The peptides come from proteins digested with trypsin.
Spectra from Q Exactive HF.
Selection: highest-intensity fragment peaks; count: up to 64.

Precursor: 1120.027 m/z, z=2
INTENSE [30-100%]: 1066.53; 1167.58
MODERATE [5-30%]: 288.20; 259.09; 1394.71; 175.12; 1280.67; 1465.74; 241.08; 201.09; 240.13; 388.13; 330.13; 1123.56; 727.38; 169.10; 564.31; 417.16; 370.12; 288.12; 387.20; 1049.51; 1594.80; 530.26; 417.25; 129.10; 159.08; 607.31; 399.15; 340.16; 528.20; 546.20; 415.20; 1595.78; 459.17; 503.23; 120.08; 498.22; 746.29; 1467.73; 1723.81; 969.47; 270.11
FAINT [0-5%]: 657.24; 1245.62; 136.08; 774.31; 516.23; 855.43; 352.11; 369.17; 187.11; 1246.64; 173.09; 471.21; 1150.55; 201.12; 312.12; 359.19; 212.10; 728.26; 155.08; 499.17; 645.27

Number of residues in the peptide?
It contains 19 residues.

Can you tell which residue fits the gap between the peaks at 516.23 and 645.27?
The gap amounts to 129.04; the matching residue is glutamate (E) at residue mass 129.04.

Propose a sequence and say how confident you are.
VSAEEEEANLTPNQYFEIR
Probability: 99%

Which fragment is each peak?
* 120.08 = imm. F
* 136.08 = imm. Y
* 159.08 = internal SA
* 169.10 = b2-H2O
* 173.09 = internal AE-CO
* 175.12 = y1
* 187.11 = b2
* 201.09 = internal AE
* 212.10 = internal PN
* 240.13 = b3-H2O
* 241.08 = internal EE-H2O
* 259.09 = internal EE
* 270.11 = internal SAE-H2O
* 288.12 = internal SAE
* 288.20 = y2
* 312.12 = internal AEE-H2O
* 330.13 = internal AEE
* 340.16 = internal PNQ
* 369.17 = b4-H2O
* 370.12 = internal EEE-H2O
* 388.13 = internal EEE
* 417.16 = internal SAEE
* 417.25 = y3
* 459.17 = internal AEEE
* 498.22 = b5-H2O
* 503.23 = internal PNQY
* 516.23 = b5
* 564.31 = y4
* 645.27 = b6
* 727.38 = y5
* 774.31 = b7
* 855.43 = y6
* 1049.51 = y8-NH3
* 1066.53 = y8
* 1150.55 = y9-NH3
* 1167.58 = y9
* 1280.67 = y10
* 1394.71 = y11
* 1465.74 = y12

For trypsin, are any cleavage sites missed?
There are none.

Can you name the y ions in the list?
y1, y2, y3, y4, y5, y6, y8, y9, y10, y11 and y12.

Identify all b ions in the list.
b2, b5, b6 and b7.

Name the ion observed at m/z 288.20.
That's y2 at m/z 288.20, in other words the last 2 residues (IR), charge 1+.